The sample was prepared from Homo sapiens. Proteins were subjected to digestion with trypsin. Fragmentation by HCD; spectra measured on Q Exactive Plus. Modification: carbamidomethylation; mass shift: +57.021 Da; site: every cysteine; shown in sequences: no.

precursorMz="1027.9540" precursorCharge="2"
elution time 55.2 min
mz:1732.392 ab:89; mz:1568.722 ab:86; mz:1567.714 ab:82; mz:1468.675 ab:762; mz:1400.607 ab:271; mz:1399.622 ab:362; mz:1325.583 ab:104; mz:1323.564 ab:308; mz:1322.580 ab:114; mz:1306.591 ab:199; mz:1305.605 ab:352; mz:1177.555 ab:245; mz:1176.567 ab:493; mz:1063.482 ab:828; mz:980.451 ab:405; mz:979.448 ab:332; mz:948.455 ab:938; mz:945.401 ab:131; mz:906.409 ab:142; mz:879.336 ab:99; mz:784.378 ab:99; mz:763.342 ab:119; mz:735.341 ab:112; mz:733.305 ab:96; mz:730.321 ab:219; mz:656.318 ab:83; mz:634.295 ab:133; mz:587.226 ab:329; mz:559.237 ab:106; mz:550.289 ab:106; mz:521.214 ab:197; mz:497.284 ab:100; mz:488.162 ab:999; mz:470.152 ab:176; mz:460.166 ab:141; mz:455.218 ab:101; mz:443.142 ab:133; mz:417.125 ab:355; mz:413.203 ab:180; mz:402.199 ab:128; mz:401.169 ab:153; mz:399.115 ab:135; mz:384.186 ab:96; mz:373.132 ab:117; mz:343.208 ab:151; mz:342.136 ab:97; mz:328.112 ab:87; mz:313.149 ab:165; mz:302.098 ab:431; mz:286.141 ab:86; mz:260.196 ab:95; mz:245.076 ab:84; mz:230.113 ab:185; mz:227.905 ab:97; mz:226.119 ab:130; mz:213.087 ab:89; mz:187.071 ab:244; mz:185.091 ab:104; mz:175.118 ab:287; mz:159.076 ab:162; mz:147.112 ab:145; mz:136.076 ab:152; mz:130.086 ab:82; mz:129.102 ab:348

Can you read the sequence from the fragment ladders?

The 2+ precursor ion, m/z 1027.9540, has neutral mass 2053.893 Da.

We read the y series from the C-terminus, starting from water plus a proton (19.018):
y1 175.118: +156.100 = R
y ion 521.214: +346.096 = a gap that fits C(+57.02) + W (order open)
y ion 634.295: +113.081 = L/I
y ion 763.342: +129.047 = E
y ion 948.455: +185.113 = a gap that fits G + K (order open)
y ion 1063.482: +115.027 = perhaps D
y ion 1176.567: +113.085 = L/I
y ion 1305.605: +129.038 = E
y ion 1468.675: +163.070 = Y
Last y ion to MH+: 586.23 = a stretch of undetermined residues

From the N-terminus, the b series, with one proton (1.007) as its origin:
b ion 187.071: +186.064 = a gap that fits W, or A + D, or E + G (order open)
b ion 302.098: +115.027 = D
b ion 417.125: +115.027 = D
b ion 488.162: +71.037 = A
b ion 587.226: +99.064 = V
b ion 879.336: +292.110 = a gap that fits E + Y (order open)

That gives <gap 186.064>DDAVYEL<gap 115.027><gap 185.113>EL<gap 346.096>R; these steps do not settle the rest. Leu and Ile weigh the same, so both are written L.

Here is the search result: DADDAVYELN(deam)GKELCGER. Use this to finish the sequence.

Gap 186.064 -> DA (186.064)
Gap 115.027 -> N(deam) (115.027)
Gap 185.113 -> GK (185.116)
Gap 346.096 -> C(cam)GE (346.095)
Its calculated mass is 2053.890 Da, and the precursor gives 2053.893.

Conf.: 99%
Peaks accounted for: [(175.118, "y1"), (521.214, "y4"), (634.295, "y5"), (763.342, "y6"), (948.455, "y8"), (1063.482, "y9"), (1176.567, "y10"), (1305.605, "y11"), (1468.675, "y12"), (784.378, "y13^2+"), (187.071, "b2"), (302.098, "b3"), (417.125, "b4"), (488.162, "b5"), (587.226, "b6"), (879.336, "b8"), (399.115, "b4-H2O"), (470.152, "b5-H2O"), (159.076, "a2"), (460.166, "a5"), (559.237, "a6"), (286.141, "DAV internal"), (373.132, "ADDA internal"), (401.169, "DDAV internal"), (136.076, "Imm-Y")]